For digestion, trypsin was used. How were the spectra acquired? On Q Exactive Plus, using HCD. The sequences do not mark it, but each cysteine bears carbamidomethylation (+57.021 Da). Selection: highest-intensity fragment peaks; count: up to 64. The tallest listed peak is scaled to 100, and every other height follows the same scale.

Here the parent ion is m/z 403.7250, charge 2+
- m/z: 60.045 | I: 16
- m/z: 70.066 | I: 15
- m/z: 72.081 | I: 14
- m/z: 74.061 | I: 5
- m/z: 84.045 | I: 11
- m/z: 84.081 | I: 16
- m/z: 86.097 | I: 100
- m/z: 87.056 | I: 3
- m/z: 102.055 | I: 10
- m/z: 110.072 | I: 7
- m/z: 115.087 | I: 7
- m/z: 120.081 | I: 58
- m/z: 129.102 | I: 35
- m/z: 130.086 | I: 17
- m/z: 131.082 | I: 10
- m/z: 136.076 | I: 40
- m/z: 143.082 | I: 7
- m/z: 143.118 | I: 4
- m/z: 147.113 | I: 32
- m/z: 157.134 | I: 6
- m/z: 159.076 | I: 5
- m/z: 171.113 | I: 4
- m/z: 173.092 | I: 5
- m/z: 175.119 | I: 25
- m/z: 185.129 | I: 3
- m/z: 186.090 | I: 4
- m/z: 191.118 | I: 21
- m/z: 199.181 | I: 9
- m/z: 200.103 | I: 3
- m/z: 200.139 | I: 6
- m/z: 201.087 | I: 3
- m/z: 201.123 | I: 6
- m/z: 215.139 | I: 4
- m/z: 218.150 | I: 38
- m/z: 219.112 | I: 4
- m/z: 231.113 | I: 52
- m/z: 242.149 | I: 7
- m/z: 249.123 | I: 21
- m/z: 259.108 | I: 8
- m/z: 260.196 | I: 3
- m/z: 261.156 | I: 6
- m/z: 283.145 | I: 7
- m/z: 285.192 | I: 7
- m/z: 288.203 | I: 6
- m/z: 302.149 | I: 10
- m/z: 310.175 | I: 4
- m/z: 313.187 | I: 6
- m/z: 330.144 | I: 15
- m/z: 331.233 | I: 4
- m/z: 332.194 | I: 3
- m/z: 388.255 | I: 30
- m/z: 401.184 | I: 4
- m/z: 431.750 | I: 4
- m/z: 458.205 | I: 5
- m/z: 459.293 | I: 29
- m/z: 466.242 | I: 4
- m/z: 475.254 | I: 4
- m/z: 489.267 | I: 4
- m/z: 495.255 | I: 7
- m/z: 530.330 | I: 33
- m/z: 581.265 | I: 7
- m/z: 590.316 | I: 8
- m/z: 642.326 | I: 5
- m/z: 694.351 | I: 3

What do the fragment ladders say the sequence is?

Neutral precursor mass: 805.435 Da, from m/z 403.7250 at charge 2+.

y ions: C-terminus first, starting mass water plus a proton (19.018):
y1 147.113: +128.095 = K
y2 218.150: +71.037 = A
y3 331.233: +113.083 = L/I
y4 388.255: +57.022 = G
y5 459.293: +71.038 = A
y6 530.330: +71.037 = A
How far from the last y ion to MH+? 276.11 = a mass that would fit E + F

So far the sequence reads <gap 276.11>AAGLAK, with masses in place of the unread parts. Leu and Ile weigh the same, so both are written L.

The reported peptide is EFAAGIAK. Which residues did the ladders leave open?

276.11 Da is EF, whose residues add up to 276.111.
The whole peptide comes to 805.433 Da, against 805.435 measured.

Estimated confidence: 99%
Fragment annotation: 84.045 -> immonium E-H2O, 84.081 -> immonium K-NH3, 86.097 -> immonium L/I, 102.055 -> a1, 115.087 -> AA-CO internal, 120.081 -> immonium F, 129.102 -> y1-H2O, 130.086 -> y1-NH3, 143.082 -> AA internal, 143.118 -> GI-CO internal, 147.113 -> y1, 157.134 -> IA-CO internal, 171.113 -> GI internal, 185.129 -> IA internal, 191.118 -> FA-CO internal, 200.103 -> AAG internal, 200.139 -> y2-H2O, 201.123 -> y2-NH3, 218.150 -> y2, 219.112 -> FA internal, 242.149 -> AGI internal, 249.123 -> a2, 259.108 -> b2-H2O, 313.187 -> AAGI internal, 330.144 -> b3-H2O, 331.233 -> y3, 388.255 -> y4, 401.184 -> b4-H2O, 458.205 -> b5-H2O, 459.293 -> y5, 530.330 -> y6, 642.326 -> b7-H2O